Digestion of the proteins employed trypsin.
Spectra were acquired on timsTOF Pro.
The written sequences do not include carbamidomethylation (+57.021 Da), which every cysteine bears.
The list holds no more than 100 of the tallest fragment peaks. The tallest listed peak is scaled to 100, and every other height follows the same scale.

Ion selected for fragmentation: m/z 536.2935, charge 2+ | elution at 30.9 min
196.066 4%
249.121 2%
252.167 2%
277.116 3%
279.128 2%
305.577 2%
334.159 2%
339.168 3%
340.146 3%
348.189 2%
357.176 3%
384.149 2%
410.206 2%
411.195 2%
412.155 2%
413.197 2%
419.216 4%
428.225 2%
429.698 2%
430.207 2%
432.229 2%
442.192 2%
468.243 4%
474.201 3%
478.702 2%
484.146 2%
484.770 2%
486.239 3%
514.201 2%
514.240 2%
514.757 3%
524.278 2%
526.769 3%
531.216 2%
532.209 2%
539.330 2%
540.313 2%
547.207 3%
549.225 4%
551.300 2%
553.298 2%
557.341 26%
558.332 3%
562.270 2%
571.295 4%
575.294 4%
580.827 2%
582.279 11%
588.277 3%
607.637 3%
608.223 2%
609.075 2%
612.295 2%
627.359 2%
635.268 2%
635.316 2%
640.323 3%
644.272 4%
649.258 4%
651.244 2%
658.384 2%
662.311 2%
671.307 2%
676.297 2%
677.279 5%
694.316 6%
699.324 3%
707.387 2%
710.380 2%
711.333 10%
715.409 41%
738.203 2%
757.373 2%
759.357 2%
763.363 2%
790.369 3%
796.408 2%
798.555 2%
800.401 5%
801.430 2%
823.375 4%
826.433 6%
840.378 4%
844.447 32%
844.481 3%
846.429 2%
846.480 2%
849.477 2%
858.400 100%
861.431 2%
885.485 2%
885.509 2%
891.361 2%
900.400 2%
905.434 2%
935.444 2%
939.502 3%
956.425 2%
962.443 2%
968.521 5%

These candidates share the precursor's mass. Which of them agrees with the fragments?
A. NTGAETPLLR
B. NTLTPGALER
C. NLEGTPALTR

Option C: NLEGTPALTR. Matches (b and y ions) = 1 for A, 0 for B and 7 for C.

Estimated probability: 0.99
What each peak is: y5 at 557.341, y6 at 658.384, y7 at 715.409, y8 at 844.447, b3 at 357.176, b6 at 612.295, b8 at 796.408, y5-H2O at 539.330, y5-NH3 at 540.313, y8-H2O at 826.433, y9-H2O at 939.502, b3-H2O at 339.168, b3-NH3 at 340.146